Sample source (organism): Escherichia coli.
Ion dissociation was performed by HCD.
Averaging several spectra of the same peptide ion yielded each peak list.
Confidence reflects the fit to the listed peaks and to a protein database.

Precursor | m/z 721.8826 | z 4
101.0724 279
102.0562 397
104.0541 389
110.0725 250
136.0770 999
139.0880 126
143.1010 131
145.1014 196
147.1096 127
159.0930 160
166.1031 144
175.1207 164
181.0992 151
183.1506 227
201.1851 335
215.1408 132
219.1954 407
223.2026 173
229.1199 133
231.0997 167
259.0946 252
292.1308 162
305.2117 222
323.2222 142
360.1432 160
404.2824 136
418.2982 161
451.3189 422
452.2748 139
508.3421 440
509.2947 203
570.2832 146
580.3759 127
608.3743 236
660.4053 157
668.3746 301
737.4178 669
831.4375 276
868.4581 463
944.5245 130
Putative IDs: {"[iTRAQ8plex]-FGVEMPITEEIYQVLYC[Carbamidomethyl]GK[iTRAQ8plex]": "99%"}
Modifications: an iTRAQ 8-plex tag on the N-terminus, carbamidomethylation on C17 and an iTRAQ 8-plex tag on K19
Share of listed intensity explained: 65%
Backbone bonds with an ion: 8 of 18
Protein match: Glycerol-3-phosphate dehydrogenase [NAD(P)+] (gpsA, P0A6S7)
Position in protein: 300-318
Peak labels: y1+ +K[iTRAQ8plex] 451.3189; y2+ +G 508.3421; y3+ +C[Carbamidomethyl] 668.3746; y4+ +Y 831.4375; y5+ +L 944.5245; b3+ +[iTRAQ8plex]-FGV 608.3743; b4+ +E 737.4178; b5+ +M 868.4581; a3+ 580.3759; internal-IT 215.1408; internal-VE 229.1199; internal-TE 231.0997; internal-EE 259.0946; internal-YQ 292.1308; internal-TEE 360.1432; internal-PITEE 570.2832; imm. Q 101.0724; imm. E 102.0562; imm. M 104.0541; imm. Y 136.0770; tag ion 305.2117